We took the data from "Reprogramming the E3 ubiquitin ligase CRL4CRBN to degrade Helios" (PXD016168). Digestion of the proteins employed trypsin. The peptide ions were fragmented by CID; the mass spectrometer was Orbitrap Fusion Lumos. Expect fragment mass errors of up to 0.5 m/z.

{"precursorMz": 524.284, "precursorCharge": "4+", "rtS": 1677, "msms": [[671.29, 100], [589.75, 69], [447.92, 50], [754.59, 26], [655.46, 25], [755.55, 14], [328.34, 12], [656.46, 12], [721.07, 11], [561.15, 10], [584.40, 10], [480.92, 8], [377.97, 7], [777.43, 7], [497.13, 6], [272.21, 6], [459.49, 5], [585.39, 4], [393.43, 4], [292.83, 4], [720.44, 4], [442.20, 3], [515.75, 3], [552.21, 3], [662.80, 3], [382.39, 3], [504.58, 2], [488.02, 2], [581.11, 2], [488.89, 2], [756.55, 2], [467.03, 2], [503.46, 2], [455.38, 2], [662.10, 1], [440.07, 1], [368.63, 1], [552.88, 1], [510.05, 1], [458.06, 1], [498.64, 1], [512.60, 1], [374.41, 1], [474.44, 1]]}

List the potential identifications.
1. (tmt)-PQEAVYGQNDIHHK(tmt) (secure)

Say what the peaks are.
382.39 -> y4^2, 561.15 -> y7^2, 589.75 -> y8^2, 671.29 -> y9^2, 447.92 -> y9^3, 720.44 -> y10^2, 480.92 -> y10^3, 584.40 -> b3, 655.46 -> b4, 328.34 -> b4^2, 754.59 -> b5, 585.39 -> b3 M+1, 656.46 -> b4 M+1, 755.55 -> b5 M+1

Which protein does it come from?
Ras GTPase-activating protein-binding protein 2 (G3BP2, Q9UN86), residues 51 to 64.

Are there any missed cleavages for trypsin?
There are none.